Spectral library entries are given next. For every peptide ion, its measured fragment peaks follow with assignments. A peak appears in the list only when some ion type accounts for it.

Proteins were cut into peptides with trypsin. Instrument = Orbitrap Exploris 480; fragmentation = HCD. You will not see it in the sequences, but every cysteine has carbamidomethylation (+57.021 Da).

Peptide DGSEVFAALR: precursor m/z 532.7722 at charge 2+
102.055  8 <immonium E>
120.081  42 <immonium F>
145.060  6 <a2>
173.056  16 <b2>
175.119  17 <y1>
189.087  6 <SE-CO internal>
199.071  9 <SE-H2O internal>
217.081  14 <SE internal>
232.092  5 <a3>
242.077  16 <b3-H2O>
260.087  13 <b3>
288.204  5 <y2>
298.141  4 <SEV-H2O internal>
316.151  4 <SEV internal>
359.240  11 <y3>
371.120  23 <b4-H2O>
389.130  14 <b4>
430.277  27 <y4>
460.205  4 <a5>
470.184  6 <b5-H2O>
488.197  4 <b5>
577.345  100 <y5>
676.414  52 <y6>
787.453  5 <y7-H2O>
805.455  26 <y7>
892.496  7 <y8>
Probability: 0.99

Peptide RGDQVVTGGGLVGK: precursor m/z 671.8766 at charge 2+
129.102  37 <y1-H2O>
130.086  9 <y1-NH3>
147.113  28 <y1>
186.124  23 <y2-H2O>
204.134  65 <y2>
228.134  9 <GGL internal>
303.201  26 <y3>
327.202  100 <QVV internal>
587.358  5 <y7>
663.363  12 <precursor-NH3++>
688.397  6 <y8>
756.402  5 <b7>
927.462  31 <b10>
1012.559  10 <a11>
1014.594  5 <y11>
1040.548  52 <b11>
1111.623  12 <a12>
1139.614  46 <b12>
1196.639  13 <b13>
Probability: 0.99

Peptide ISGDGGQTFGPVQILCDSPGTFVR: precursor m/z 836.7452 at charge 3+
101.071  16 <immonium Q>
120.081  6 <immonium F>
133.043  8 <immonium C(cam)>
175.119  14 <y1>
201.123  19 <b2>
254.149  5 <GPV internal>
274.122  6 <LC internal>
276.064  7 <CD internal>
325.187  12 <PVQ internal>
338.692  7 <y6++>
363.097  8 <CDS internal>
382.208  14 <y7++>
421.257  5 <y3>
519.734  6 <y9++>
579.325  7 <y5>
615.270  10 <b7>
676.377  54 <y6>
698.307  5 <b8-H2O>
716.318  8 <b8>
763.409  45 <y7>
845.378  11 <b9-H2O>
863.387  17 <b9>
878.435  46 <y8>
902.392  9 <b10-H2O>
920.410  24 <b10>
1020.453  6 <y9-H2O>
1038.466  100 <y9>
1116.532  20 <b12>
1133.549  6 <y10-H2O>
1151.550  58 <y10>
1226.582  6 <b13-H2O>
1244.591  35 <b13>
1264.633  20 <y11>
1329.682  17 <a14>
1357.674  14 <b14>
1392.702  6 <y12>
Probability: 0.99

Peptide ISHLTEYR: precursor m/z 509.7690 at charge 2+
102.055  4 <immonium E>
110.071  57 <immonium H>
136.076  5 <immonium Y>
158.093  5 <y1-NH3>
173.129  11 <a2>
175.119  17 <y1>
183.114  5 <b2-H2O>
201.123  8 <b2>
223.155  10 <HL-CO internal>
225.098  31 <SH internal>
251.150  16 <HL internal>
320.171  21 <b3-H2O>
338.182  80 <b3>
400.709  4 <y6-H2O++>
409.711  76 <y6++>
423.271  4 <a4>
444.220  10 <y7-H2O++>
451.268  6 <b4>
453.227  46 <y7++>
467.223  8 <y3>
500.761  10 <precursor-H2O++>
568.272  79 <y4>
663.350  6 <b6-H2O>
681.356  100 <b6>
818.420  33 <y6>
887.442  4 <y7-H2O>
905.446  18 <y7>
Probability: 0.99

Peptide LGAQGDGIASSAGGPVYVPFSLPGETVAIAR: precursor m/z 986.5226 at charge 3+
136.076  39 <immonium Y>
217.134  9 <PF-CO internal>
245.128  8 <PF internal>
314.150  16 <PFS-H2O internal>
332.160  13 <PFS internal>
360.194  4 <PVY internal>
370.212  4 <b4>
399.239  5 <a5>
427.234  12 <b5>
445.245  5 <PFSL internal>
457.263  6 <y9++>
542.255  3 <b6>
679.378  13 <y13++>
712.362  12 <b8>
783.399  10 <b9>
816.454  5 <y8>
870.424  5 <b10>
913.510  91 <y9>
1026.599  8 <y10>
1028.499  5 <b12>
1113.625  13 <y11>
1142.543  20 <b14>
1260.696  6 <y12>
1338.666  23 <b16>
1357.749  100 <y13>
1456.818  5 <y14>
1501.733  8 <b17>
1600.799  14 <b18>
Probability: 0.99

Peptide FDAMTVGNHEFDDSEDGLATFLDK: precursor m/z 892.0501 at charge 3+
120.081  100 <immonium F>
147.113  15 <y1>
235.107  36 <a2>
262.139  20 <y2>
263.102  87 <b2>
334.139  78 <b3>
375.224  15 <y3>
522.292  18 <y4>
623.342  22 <y5>
694.378  40 <y6>
864.482  32 <y8>
979.511  35 <y9>
1005.444  14 <y18++>
1046.458  19 <y19-NH3++>
1054.983  9 <y19++>
1096.992  8 <y20-NH3++>
1105.507  20 <y20++>
1106.001  30 <y20++ isotope>
1195.588  10 <y11>
1196.590  11 <y11 isotope>
1197.586  11 <y11 2nd isotope>
1206.550  10 <y22++>
1207.037  20 <b22++>
1264.552  9 <b23++>
1310.609  10 <y12>
1425.655  8 <y13>
1572.718  7 <y14>
Probability: 0.90